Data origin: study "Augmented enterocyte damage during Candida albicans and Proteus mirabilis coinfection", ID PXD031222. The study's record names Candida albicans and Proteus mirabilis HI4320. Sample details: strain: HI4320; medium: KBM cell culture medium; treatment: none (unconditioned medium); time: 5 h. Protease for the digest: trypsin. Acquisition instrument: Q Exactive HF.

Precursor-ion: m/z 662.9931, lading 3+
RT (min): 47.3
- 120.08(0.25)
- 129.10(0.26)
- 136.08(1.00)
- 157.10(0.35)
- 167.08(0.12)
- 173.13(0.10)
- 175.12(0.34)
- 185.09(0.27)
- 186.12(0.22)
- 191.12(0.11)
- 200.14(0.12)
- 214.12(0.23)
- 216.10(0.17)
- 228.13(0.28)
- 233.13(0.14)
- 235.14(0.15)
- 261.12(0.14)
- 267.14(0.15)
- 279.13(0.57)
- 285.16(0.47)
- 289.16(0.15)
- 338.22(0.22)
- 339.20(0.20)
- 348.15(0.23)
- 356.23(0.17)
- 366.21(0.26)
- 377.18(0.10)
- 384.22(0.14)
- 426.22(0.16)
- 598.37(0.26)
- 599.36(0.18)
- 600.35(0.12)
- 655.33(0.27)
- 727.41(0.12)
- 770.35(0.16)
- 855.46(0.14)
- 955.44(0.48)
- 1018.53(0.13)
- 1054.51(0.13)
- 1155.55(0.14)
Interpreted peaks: y1 +R (175.12), y2 +N (289.16), y3 +H (426.22), y5 +TQ (655.33), y6 +D (770.35), y8 +GQ (955.44), y9 +V (1054.51), y10 +T (1155.55), b2 +SP (185.09), b3 +Y (348.15), b2-H2O (167.08), a2 (157.10), internal VN-CO (186.12), internal VN (214.12), internal PY-CO (233.13), internal PY (261.12), internal VGQ (285.16), internal YVN (377.18), imm(Y) (136.08)
Sequence: SPYVNVTATVGQDTQHNR
How sure: 0.99
Modifications: none
Molecular formula: C83H131N27O30
Bonds covered: 10 of 17
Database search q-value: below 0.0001
From protein: Fimbrial usher protein (PMI0534, B4EV66)
Protein's organism: Proteus mirabilis
Order not shown by the fragments: S1-P2, V4-A8, G11-Q12, T14-Q15